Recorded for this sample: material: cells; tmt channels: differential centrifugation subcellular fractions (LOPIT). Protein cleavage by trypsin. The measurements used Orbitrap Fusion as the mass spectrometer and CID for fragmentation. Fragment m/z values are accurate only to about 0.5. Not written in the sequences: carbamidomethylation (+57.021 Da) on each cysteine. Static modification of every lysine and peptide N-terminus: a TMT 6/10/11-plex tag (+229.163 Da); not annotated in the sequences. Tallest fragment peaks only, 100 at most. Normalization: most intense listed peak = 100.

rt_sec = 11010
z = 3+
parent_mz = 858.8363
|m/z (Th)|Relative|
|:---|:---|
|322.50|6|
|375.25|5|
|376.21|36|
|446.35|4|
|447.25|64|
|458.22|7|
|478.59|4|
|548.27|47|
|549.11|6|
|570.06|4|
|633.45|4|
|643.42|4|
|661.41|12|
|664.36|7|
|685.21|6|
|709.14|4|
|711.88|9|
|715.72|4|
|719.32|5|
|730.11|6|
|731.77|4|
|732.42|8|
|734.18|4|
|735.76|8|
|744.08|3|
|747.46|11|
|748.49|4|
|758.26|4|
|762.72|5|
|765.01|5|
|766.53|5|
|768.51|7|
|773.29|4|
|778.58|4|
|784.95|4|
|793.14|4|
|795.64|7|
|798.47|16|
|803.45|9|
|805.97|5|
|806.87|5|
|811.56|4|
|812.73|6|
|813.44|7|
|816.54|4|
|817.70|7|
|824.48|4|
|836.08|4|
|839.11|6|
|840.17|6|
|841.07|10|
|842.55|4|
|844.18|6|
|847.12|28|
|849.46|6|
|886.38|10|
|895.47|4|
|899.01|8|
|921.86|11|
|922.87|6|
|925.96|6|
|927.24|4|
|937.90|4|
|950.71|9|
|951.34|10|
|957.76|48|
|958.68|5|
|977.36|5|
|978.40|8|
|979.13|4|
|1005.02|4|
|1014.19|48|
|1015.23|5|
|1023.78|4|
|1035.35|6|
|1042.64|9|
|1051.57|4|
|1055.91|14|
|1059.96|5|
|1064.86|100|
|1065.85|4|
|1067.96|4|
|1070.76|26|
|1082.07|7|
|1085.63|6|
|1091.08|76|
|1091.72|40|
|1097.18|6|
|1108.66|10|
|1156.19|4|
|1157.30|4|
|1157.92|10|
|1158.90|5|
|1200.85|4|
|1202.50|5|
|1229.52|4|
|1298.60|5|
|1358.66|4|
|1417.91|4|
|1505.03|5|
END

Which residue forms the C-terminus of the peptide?
Lysine, written K.

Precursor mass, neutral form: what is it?
2573.487 Da, from (m/z − 1.00728) × 3.

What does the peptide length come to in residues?
Residue count: 22.

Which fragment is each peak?
y1	376.21
y2	447.25
y3	548.27
y3 13C	549.11
y4-H2O	643.42
y4	661.41
y5	732.42
b14-H2O 2+	747.46
b5	798.47
y6	803.45
b16 2+	886.38
b17 2+	921.86
y7	950.71
b18 2+	957.76
b19 2+	1014.19
a9	1042.64
b20 2+	1064.86
b9	1070.76
b21-H2O 2+	1091.08
y12	1417.91

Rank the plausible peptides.
NVLELGAGSSPLSGLFAALTAK
How sure: 0.99

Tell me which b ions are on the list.
b5, b9, b16, b17, b18, b19 and b20.

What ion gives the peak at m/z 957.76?
The identity of the m/z 957.76 peak is b18 2+: the first 18 residues (NVLELGAGSSPLSGLFAA), charge 2+.

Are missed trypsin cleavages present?
The peptide contains none.